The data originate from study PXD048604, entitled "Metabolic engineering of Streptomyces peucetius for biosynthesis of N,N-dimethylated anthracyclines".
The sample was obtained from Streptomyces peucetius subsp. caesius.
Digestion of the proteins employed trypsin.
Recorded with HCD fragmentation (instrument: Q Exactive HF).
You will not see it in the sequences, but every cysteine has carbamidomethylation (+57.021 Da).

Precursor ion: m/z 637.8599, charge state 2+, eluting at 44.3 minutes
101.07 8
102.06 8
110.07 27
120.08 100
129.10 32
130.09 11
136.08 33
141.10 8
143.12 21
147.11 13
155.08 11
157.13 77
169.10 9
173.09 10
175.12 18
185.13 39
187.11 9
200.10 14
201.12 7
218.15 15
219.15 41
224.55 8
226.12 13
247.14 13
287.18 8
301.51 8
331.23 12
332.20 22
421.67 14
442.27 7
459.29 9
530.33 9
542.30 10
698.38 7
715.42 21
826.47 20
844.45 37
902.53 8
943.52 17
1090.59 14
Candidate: AIFVENAAQLAK (99%)
Modified residues: none | Formula: C58H95N15O17 | Theoretical neutral mass: 1273.7030 Da | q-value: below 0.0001 | Measured neutral mass: 1273.705 Da | Order taken from the database: A1-I2, E5-A7
Ions assigned: 101.07 Imm-Q, 102.06 Imm-E, 120.08 Imm-F, 129.10 y_1-H2O, 130.09 y_1-NH3, 147.11 y_1, 157.13 a_2, 185.13 b_2, 200.10 int. AQ, 201.12 y_2-NH3, 218.15 y_2, 219.15 int. FV-CO, 247.14 int. FV, 331.23 y_3, 332.20 b_3, 442.27 y_4-NH3, 459.29 y_4, 530.33 y_5, 698.38 y_7-NH3, 844.45 y_8, 943.52 y_9, 1090.59 y_10